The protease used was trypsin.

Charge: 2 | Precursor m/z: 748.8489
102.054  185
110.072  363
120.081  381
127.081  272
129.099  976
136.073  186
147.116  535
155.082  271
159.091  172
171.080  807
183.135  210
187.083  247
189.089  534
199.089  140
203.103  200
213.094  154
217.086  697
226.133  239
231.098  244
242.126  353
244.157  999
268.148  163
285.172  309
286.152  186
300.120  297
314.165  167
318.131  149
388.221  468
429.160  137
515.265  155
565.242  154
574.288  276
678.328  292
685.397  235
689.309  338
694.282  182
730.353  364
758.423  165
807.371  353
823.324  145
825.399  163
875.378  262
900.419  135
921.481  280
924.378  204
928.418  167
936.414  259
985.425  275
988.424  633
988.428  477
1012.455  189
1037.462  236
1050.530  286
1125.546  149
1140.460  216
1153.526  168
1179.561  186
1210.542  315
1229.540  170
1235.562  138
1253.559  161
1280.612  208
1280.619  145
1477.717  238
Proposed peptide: SETEEYTYHIPK
Conf.: very high, 99%
Also possible: -
Formula: C67H97N15O24
Explained intensity: 21%
Bond coverage: 6 of 11
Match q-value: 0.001
Residues the ladder does not order: S1-E2, T7-H9, I10-K12
Labelled peaks:
102.054  185 imm E
110.072  363 imm H
120.081  381 n/a
127.081  272 n/a
129.099  976 n/a
136.073  186 imm Y
147.116  535 n/a
155.082  271 n/a
159.091  172 n/a
171.080  807 n/a
183.135  210 n/a
187.083  247 n/a
189.089  534 a2
199.089  140 n/a
203.103  200 n/a
213.094  154 n/a
217.086  697 b2
226.133  239 n/a
231.098  244 n/a
242.126  353 n/a
244.157  999 n/a
268.148  163 n/a
285.172  309 n/a
286.152  186 n/a
300.120  297 b3-H2O
314.165  167 n/a
318.131  149 b3
388.221  468 n/a
429.160  137 b4-H2O
515.265  155 n/a
565.242  154 n/a
574.288  276 n/a
678.328  292 n/a
685.397  235 n/a
689.309  338 n/a
694.282  182 n/a
730.353  364 n/a
758.423  165 y6
807.371  353 n/a
823.324  145 n/a
825.399  163 n/a
875.378  262 n/a
900.419  135 n/a
921.481  280 y7
924.378  204 n/a
928.418  167 n/a
936.414  259 n/a
985.425  275 n/a
988.424  633 n/a
988.428  477 n/a
1012.455  189 n/a
1037.462  236 n/a
1050.530  286 y8
1125.546  149 n/a
1140.460  216 b9
1153.526  168 n/a
1179.561  186 y9
1210.542  315 n/a
1229.540  170 n/a
1235.562  138 n/a
1253.559  161 n/a
1280.612  208 n/a
1280.619  145 y10
1477.717  238 n/a